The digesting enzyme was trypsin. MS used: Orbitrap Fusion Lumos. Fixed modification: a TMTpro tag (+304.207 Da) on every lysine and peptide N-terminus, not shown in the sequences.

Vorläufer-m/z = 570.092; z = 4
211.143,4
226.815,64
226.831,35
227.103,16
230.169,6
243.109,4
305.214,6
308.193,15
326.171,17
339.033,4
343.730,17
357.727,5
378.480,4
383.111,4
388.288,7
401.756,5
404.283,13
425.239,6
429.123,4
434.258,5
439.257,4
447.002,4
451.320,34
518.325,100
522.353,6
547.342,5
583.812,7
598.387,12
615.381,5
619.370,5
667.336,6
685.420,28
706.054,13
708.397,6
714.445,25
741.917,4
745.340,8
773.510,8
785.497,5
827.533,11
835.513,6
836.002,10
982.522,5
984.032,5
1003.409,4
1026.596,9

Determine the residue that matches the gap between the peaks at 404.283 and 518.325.
The gap is 114.042, which matches asparagine (N), residue mass 114.043.

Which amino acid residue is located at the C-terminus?
K = lysine.

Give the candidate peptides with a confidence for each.
VNPVIPEVVNQVSFK
Match confidence: 99%

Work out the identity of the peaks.
518.325 b2; 451.320 y1; 685.420 y3; 714.445 b4; 326.171 internal PEV; 227.103 internal PE; 404.283 b1; 598.387 y2; 827.533 b5; 1026.596 y6; 425.239 internal PEVV; 305.214 tag ion; 667.336 internal PEVVNQ; 615.381 b3; 439.257 internal VIPE; 243.109 internal NQ; 211.143 internal IP

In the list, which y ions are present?
y1, y2, y3 and y6.